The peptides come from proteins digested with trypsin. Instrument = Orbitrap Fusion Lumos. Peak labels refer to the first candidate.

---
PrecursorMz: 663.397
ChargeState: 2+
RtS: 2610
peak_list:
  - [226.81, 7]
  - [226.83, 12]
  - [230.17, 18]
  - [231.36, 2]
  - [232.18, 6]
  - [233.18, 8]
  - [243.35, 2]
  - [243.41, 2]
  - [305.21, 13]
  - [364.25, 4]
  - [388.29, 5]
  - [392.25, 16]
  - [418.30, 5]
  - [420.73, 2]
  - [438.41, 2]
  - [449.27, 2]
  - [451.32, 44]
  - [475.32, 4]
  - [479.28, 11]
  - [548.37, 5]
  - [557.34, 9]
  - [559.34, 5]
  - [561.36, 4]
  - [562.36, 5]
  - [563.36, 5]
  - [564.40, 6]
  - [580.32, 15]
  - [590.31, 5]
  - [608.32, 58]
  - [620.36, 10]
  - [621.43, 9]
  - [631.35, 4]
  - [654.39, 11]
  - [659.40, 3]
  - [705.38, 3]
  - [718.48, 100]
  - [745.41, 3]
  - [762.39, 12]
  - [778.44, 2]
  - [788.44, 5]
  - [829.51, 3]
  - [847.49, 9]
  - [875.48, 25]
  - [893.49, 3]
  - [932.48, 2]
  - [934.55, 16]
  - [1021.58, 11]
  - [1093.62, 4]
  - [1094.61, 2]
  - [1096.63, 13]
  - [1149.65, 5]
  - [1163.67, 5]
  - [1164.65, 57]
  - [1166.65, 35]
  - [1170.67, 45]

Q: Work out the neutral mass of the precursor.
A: In daltons, 1324.779, from (m/z − 1.00728) × 2.

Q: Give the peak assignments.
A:
305.21	intact tag
364.25	a_1
392.25	b_1
451.32	y_1
479.28	b_2
564.40	y_2
580.32	a_3
590.31	b_3-H2O
608.32	b_3
621.43	y_3
654.39	parent-H2O++
718.48	y_4
762.39	b_5
829.51	y_5-H2O
847.49	a_6
875.48	b_6
934.55	y_6

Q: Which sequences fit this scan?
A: {"[TMTpro]-SSEPGIK[TMTpro]": "firm, 99%"}

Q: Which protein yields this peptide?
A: Lipoprotein (Bd2870, Q6MJB1), residues 128 to 134.

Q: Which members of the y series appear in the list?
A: y1, y2, y3, y4 and y6.

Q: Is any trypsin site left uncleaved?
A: No missed cleavages.